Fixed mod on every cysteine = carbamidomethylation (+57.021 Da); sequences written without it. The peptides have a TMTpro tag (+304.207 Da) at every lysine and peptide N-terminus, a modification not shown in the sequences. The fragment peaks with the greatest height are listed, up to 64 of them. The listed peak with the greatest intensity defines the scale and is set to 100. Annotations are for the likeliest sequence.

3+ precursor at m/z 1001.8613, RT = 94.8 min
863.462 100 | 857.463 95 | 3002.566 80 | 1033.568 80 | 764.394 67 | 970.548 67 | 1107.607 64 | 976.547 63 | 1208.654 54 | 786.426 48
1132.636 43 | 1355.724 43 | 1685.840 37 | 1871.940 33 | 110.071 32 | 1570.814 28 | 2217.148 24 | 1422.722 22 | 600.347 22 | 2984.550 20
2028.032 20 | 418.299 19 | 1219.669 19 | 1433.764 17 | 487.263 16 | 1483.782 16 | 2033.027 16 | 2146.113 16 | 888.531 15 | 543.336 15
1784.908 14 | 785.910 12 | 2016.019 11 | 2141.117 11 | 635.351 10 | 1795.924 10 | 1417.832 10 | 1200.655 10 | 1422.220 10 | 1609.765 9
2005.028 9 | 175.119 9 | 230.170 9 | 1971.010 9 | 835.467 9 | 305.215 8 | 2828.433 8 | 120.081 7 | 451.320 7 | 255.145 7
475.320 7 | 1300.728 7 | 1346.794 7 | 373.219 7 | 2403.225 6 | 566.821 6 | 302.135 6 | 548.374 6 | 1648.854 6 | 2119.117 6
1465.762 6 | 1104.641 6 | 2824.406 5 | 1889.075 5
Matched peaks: immonium H at 110.071, immonium F at 120.081, y(1) at 175.119, y(2)-NH3 at 255.145, internal SVD at 302.135, intact tag at 305.215, y(3) at 373.219, b(1) at 418.299, b(2) at 475.320, y(4) at 487.263, y(5) at 600.347, b(3) at 635.351, b(4) at 764.394, y(13)^2+ at 785.910, y(6) at 786.426, a(5) at 835.467, y(7) at 857.463, b(5) at 863.462, y(8) at 970.548, b(6) at 976.547, b(7) at 1033.568, a(8) at 1104.641, y(9) at 1107.607, b(8) at 1132.636, y(10) at 1208.654, b(9) at 1219.669, b(10)-H2O at 1300.728, y(11) at 1355.724, b(11) at 1433.764, y(12)-H2O at 1465.762, y(12) at 1483.782, y(13) at 1570.814, b(13) at 1648.854, y(14) at 1685.840, y(15) at 1784.908, b(14) at 1795.924, y(16) at 1871.940, y(17) at 1971.010, b(16)-H2O at 2016.019, y(18) at 2028.032, y(19) at 2141.117
Peptide call: LGCEVLGVSVDSQFTHLAWINTPR
Confidence: high
Next best: none found
Mods: only the fixed ones | Chemical formula: C128[13C]7H212N34[15N]2O39S | Theoretical neutral mass: 3002.5609 Da | Precursor error: +0.4 ppm | Share of listed intensity explained: 78% | Backbone bonds with an ion: 22 of 23 | Precursor neutral mass: 3002.562 Da

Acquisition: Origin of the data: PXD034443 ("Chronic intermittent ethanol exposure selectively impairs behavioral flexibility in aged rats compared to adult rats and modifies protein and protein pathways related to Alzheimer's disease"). Sample source (organism): Rattus norvegicus. Digestion enzyme: trypsin. For these measurements the instrument was Q Exactive HF.